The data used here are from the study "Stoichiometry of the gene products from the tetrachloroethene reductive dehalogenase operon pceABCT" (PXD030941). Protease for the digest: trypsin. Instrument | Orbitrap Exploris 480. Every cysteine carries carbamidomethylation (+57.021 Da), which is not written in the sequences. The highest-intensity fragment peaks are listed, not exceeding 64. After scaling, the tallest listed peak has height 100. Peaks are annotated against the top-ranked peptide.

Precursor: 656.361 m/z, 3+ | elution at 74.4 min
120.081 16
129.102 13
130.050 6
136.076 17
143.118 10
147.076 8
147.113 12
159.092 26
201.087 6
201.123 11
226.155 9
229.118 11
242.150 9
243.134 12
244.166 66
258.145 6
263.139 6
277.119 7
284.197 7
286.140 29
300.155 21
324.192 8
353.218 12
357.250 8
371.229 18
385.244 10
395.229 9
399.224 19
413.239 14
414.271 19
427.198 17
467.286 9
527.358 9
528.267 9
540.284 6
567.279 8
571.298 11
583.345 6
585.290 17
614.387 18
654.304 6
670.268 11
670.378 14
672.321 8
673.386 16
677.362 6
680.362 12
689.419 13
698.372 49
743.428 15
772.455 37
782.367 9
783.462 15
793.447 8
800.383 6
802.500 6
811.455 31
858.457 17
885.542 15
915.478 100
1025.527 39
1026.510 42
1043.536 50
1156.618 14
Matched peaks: 147.113 = y1 +K | 244.166 = y2 +P | 357.250 = y3 +L | 414.271 = y4 +G | 527.358 = y5 +L | 614.387 = y6 +S | 743.428 = y7 +E | 858.457 = y8 +D | 915.478 = y9 +G | 1043.536 = y10 +Q | 1156.618 = y11 +I | 229.118 = b2 +LD | 286.140 = b3 +G | 399.224 = b4 +I | 698.372 = b7 +IEG | 811.455 = b8 +L | 129.102 = y1-H2O | 226.155 = y2-H2O | 1025.527 = y10-H2O | 1026.510 = y10-NH3 | 680.362 = b7-H2O | 793.447 = b8-H2O | 201.123 = a2 | 258.145 = a3 | 371.229 = a4 | 670.378 = a7 | 783.462 = a8 | 242.150 = internal-IQ | 243.134 = internal-IE | 284.197 = internal-GII | 300.155 = internal-IEG | 413.239 = internal-GIIE
What it could be: {"LDGIIEGLIQGDESLGLPK": "99%"}
Modifications: none; Explained intensity: 67%; Bonds covered: 15 of 18; Precursor neutral mass: 1966.061 Da